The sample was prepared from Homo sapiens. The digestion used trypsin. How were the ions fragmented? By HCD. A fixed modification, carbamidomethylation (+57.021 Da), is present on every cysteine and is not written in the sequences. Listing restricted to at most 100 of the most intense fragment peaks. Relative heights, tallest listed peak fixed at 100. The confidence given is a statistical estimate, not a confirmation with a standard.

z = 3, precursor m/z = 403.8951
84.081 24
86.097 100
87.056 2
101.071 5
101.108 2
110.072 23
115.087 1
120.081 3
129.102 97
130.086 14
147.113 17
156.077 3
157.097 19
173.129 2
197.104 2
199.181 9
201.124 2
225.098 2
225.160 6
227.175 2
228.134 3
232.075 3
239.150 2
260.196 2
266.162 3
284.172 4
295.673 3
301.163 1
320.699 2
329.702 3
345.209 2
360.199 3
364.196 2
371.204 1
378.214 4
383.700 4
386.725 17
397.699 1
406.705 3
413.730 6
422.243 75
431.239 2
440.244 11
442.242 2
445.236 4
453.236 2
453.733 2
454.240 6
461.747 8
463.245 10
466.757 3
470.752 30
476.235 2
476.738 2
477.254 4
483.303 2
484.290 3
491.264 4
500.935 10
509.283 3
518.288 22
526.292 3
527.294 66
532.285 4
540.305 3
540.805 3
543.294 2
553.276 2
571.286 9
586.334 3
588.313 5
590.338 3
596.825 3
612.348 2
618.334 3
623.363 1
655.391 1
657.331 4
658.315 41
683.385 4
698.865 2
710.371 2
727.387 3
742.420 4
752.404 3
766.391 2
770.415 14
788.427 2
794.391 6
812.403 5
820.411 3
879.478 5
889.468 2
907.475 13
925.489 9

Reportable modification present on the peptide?
Yes. Present: carbamylation on the N-terminus.

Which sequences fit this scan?
(carb)-ILNVREASHK
Confidence in the match: 99%
Other possibilities: -

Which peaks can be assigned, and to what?
m/z 84.081: imm K-NH3
m/z 86.097: imm L/I
m/z 87.056: imm N
m/z 101.108: imm K
m/z 110.072: imm H
m/z 129.102: a1
m/z 130.086: y1-NH3
m/z 147.113: y1
m/z 157.097: b1
m/z 197.104: internal-SH-CO
m/z 225.098: internal-SH
m/z 228.134: internal-LN
m/z 266.162: y2-H2O
m/z 284.172: y2
m/z 364.196: y6^2
m/z 371.204: y3
m/z 413.730: y7^2
m/z 442.242: y4
m/z 461.747: y8-H2O^2
m/z 470.752: y8^2
m/z 483.303: internal-LNVR
m/z 518.288: y9-H2O^2
m/z 527.294: y9^2
m/z 532.285: b9^2
m/z 553.276: y5-H2O
m/z 571.286: y5
m/z 727.387: y6

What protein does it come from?
DNA topoisomerase 2-alpha (TOP2A, P11388), residues 490 to 499; the same sequence is also encoded elsewhere (other genes: 1).

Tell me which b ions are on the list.
b1 and b9.

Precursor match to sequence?
m/z (calc) = 403.8948; error = +0.7 ppm.